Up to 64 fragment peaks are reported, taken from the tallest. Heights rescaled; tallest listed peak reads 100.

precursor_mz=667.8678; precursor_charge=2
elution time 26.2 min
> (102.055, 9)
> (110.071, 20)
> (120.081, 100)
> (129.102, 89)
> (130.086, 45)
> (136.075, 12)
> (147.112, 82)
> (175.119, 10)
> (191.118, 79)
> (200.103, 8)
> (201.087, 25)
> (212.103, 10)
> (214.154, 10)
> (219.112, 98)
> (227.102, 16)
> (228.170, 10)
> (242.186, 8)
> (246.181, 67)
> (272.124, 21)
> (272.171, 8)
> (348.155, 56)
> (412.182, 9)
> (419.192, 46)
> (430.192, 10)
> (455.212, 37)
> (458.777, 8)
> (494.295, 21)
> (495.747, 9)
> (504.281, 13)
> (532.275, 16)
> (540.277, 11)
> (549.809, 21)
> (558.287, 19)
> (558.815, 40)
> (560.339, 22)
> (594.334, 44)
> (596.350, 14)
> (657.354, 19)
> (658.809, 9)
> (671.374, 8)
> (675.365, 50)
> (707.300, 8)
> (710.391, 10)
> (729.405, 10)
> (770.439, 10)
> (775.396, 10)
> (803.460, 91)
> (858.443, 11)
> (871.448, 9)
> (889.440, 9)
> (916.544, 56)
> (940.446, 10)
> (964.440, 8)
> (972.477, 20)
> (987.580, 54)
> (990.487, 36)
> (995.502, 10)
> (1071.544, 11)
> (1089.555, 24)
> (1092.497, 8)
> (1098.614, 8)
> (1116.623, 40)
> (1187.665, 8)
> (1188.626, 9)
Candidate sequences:
* FAEALKDNTVVK (confidence 99%)
Mods: none; Molecular formula: C60H99N15O19; Calculated monoisotopic mass: 1333.7242 Da; Precursor error: -2.3 ppm; Cleavages seen: 11 of 11; Protein match: Leiomodin-2 (LMOD2, Q6P5Q4); Protein positions: 232-243; Taxon: Homo sapiens; Measured neutral mass: 1333.721 Da; Order taken from the database: none
Ion assignments:
ion	m/z
y1	147.112
y2	246.181
y5	560.339
y6	675.365
y7	803.460
y8	916.544
y8^2	458.777
y9	987.580
y9^2	494.295
y10	1116.623
y10^2	558.815
y11	1187.665
y11^2	594.334
b2	219.112
b3	348.155
b4	419.192
b5	532.275
b7	775.396
b8	889.440
b9	990.487
b9^2	495.747
b10	1089.555
b11	1188.626
y1-18	129.102
y1-17	130.086
y2-18	228.170
y6-18	657.354
y10-18	1098.614
y10-18^2	549.809
b9-18	972.477
b10-18	1071.544
a2	191.118
a5	504.281
internal AE	201.087
internal LK	242.186
internal AEA	272.124
internal DNTV	430.192
immonium E	102.055
immonium F	120.081

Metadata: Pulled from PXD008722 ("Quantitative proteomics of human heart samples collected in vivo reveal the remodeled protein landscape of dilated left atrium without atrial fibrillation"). Sample organism: Homo sapiens. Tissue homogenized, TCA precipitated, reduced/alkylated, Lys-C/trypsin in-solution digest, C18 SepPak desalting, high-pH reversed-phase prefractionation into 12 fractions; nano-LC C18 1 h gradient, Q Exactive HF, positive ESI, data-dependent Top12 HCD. Sample conditions: material: right atrium biopsy; clinical group: mitral valve regurgitation; fraction: 3. Peptides were generated by digestion with trypsin. For these spectra the fragmentation method was HCD.